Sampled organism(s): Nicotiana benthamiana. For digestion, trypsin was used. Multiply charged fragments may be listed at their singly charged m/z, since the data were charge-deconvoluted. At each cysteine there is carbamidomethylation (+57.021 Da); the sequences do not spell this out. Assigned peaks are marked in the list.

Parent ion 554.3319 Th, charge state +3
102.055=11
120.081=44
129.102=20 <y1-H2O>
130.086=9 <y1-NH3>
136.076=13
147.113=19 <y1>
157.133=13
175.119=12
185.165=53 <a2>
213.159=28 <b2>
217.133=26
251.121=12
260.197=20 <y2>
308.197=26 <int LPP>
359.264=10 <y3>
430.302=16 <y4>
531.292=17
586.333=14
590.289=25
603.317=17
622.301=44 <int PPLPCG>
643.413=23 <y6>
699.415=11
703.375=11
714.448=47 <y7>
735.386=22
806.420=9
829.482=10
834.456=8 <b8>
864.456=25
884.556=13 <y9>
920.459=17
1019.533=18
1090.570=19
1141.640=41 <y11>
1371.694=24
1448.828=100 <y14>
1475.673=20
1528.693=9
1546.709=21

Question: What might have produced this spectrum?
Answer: VLPPLPCGLANVAVLK
Match confidence: near certain, 99%